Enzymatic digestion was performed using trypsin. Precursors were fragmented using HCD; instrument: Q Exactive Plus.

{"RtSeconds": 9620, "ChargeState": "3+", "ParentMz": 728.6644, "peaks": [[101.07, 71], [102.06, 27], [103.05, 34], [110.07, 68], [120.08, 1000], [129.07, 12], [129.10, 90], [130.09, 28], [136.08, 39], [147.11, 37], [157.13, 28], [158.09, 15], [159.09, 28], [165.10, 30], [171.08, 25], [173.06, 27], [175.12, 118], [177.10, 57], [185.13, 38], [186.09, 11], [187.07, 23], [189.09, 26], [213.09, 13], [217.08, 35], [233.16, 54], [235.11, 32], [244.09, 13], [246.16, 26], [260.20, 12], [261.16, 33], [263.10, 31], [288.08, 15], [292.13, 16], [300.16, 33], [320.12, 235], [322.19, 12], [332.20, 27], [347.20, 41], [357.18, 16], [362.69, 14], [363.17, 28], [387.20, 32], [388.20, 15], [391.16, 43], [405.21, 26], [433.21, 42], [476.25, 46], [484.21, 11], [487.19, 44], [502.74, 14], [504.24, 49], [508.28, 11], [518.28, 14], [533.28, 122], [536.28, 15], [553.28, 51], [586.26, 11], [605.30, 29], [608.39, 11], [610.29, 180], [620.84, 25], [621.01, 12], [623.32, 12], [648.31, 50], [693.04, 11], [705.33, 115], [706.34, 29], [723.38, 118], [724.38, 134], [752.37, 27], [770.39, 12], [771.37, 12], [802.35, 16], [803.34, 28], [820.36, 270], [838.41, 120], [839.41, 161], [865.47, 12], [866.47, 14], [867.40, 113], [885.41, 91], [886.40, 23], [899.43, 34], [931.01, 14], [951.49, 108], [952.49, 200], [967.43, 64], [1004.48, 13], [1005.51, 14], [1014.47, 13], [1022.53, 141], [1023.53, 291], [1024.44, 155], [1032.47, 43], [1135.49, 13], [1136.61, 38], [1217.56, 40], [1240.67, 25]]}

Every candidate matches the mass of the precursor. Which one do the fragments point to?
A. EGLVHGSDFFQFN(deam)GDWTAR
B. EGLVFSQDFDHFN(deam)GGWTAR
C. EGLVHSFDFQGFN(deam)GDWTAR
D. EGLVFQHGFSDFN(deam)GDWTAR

Choose C, EGLVHSFDFQGFN(deam)GDWTAR.

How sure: almost certain
Fragment annotation: 175.12 = y1+ +R; 246.16 = y2+ +A; 347.20 = y3+ +T; 533.28 = y4+ +W; 648.31 = y5+ +D; 705.33 = y6+ +G; 820.36 = y7+ +N(deam); 967.43 = y8+ +F; 484.21 = y8++; 1024.44 = y9+ +G; 187.07 = b2+ +EG; 300.16 = b3+ +L; 536.28 = b5+ +VH; 623.32 = b6+ +S; 770.39 = b7+ +F; 885.41 = b8+ +D; 1032.47 = b9+ +F; 1217.56 = b11+ +QG; 158.09 = y1-NH3+; 165.10 = y3-H2O++; 802.35 = y7-H2O+; 803.34 = y7-NH3+; 1135.49 = y10-NH3+; 518.28 = b5-H2O+; 605.30 = b6-H2O+; 752.37 = b7-H2O+; 867.40 = b8-H2O+; 1014.47 = b9-H2O+; 102.06 = a1+; 508.28 = a5+; 1004.48 = a9+; 173.06 = internal-N(deam)G; 186.09 = internal-QG; 235.11 = internal-SF; 263.10 = internal-FD; 288.08 = internal-N(deam)GD; 320.12 = internal-GFN(deam); 391.16 = internal-DFQ; 487.19 = internal-HSFD; 101.07 = imm Q; 110.07 = imm H; 120.08 = imm F; 159.09 = imm W